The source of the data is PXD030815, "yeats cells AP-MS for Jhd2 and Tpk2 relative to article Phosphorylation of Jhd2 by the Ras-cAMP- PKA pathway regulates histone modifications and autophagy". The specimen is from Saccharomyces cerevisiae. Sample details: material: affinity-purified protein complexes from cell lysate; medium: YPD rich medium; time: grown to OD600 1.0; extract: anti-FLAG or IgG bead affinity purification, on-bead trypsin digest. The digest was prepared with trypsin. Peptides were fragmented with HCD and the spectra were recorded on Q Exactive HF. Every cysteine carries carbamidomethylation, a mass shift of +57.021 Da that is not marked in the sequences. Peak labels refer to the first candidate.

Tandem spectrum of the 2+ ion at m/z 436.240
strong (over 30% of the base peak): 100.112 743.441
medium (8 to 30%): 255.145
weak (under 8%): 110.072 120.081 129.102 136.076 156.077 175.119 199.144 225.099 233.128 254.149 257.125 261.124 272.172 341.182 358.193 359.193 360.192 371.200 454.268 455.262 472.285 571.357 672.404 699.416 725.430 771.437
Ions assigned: 136.076 imm. Y; 129.102 a2; 156.077 y1; 110.072 imm. H; 257.125 y2; 358.193 y6(2+); 455.262 y4; 254.149 b3
Rank 1: GVPYVVTH
Certainty: likely